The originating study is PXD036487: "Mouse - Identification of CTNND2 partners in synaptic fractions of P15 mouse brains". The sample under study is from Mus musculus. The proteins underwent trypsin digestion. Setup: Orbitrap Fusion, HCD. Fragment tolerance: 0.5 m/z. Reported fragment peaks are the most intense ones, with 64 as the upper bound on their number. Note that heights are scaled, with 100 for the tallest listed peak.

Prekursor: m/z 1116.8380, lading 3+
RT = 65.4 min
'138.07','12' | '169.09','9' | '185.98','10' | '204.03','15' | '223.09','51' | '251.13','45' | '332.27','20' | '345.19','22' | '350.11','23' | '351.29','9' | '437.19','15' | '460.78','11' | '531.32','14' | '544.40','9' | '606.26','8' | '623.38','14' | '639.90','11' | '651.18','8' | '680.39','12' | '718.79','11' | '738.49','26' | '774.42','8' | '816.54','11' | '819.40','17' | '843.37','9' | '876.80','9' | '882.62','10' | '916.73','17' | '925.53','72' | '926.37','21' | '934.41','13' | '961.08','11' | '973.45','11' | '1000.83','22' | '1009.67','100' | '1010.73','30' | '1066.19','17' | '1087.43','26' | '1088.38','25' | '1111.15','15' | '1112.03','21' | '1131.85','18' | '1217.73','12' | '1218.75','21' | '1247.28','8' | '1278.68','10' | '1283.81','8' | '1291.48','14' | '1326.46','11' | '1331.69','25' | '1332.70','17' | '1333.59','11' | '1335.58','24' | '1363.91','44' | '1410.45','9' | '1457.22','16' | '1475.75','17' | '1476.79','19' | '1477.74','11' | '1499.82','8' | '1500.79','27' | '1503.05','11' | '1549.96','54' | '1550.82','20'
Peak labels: 345.19 (y3 +LGR), 531.32 (y5 +AD), 774.42 (y7 +KD), 1278.68 (y12), 639.90 (y12^2+), 1335.58 (y13 +G), 718.79 (y14^2+ +T), 819.40 (y16^2+ +SN), 876.80 (y17^2+ +D), 925.53 (y18^2+ +P), 961.08 (y19^2+ +A), 1009.67 (y20^2+ +P), 1066.19 (y21^2+ +L), 1131.85 (y22^2+ +M), 1363.91 (y26^2+), 1549.96 (y29^2+ +VSW), 251.13 (b2 +HI), 350.11 (b3 +V), 437.19 (b4 +S), 623.38 (b5 +W), 680.39 (b6 +G), 843.37 (b7 +Y), 1087.43 (b9 +ED), 544.40 (b9^2+), 1331.69 (b11 +ML), 1499.82 (b13 +PA), 1503.05 (b28^2+), 332.27 (b3-H2O), 223.09 (a2), 1111.15 (precursor-H2O^3+), 1332.70 (b11 M+1)
Candidates, best first: {"HIVSWGYEDMLPAPDSNTGSSSENKDADLGR": 0.99}
Molecular formula: C141H214N40O53S
Calculated monoisotopic mass: 3347.5001 Da
Backbone bonds with an ion: 19 of 30
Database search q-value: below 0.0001
Residues the ladder does not order: H1-I2, E8-D9, S16-N17, S20-N24, K25-D26, A27-D28, L29-R31